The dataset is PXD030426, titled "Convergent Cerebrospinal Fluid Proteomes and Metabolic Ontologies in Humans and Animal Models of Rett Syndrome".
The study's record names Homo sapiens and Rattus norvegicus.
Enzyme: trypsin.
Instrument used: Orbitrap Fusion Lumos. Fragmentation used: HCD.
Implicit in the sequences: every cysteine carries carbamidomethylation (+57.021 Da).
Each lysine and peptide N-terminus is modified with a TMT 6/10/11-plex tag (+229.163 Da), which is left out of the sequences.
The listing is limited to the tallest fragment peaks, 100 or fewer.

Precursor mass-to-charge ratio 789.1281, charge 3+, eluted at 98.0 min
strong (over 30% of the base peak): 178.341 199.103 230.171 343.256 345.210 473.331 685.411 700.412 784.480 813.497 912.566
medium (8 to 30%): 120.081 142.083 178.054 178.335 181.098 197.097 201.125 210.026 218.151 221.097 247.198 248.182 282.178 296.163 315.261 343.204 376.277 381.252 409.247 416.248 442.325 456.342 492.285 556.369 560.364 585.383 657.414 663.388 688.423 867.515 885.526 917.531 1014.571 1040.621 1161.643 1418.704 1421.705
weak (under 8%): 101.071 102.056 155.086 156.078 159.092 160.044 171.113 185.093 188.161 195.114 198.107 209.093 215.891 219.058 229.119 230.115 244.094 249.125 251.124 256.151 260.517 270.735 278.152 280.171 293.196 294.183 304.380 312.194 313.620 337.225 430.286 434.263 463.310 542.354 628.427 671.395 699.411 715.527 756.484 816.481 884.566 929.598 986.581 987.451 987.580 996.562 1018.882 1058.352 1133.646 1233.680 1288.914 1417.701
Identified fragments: {"101.071": "immonium Q", "102.056": "immonium E", "230.171": "intact tag", "278.152": "internal PPT-H2O", "294.183": "internal PTI-H2O", "296.163": "internal PPT", "312.194": "internal PTI", "315.261": "a1", "343.256": "b1", "376.277": "y1", "409.247": "internal PPTI", "456.342": "b2", "473.331": "y2", "542.354": "y3-H2O", "560.364": "y3", "585.383": "b3", "663.388": "y10++", "671.395": "y4-NH3", "688.423": "y4", "700.412": "b4", "813.497": "b5", "816.481": "y5", "884.566": "a6", "912.566": "b6", "917.531": "y6", "1040.621": "b7"}
Peptide matches:
* LLEDLVQPPTITQQSPK [99%]
Elemental formula: C101[13C]8H183N23[15N]2O32
Monoisotopic mass: 2364.3670 Da
Precursor mass error: -1.9 ppm
Share of listed intensity explained: 40%
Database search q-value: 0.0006
Protein: Neuronal cell adhesion molecule (NRCAM, Q92823)
Position in protein: 38-54
Measured neutral mass: 2364.362 Da
Order taken from the database: P8-I11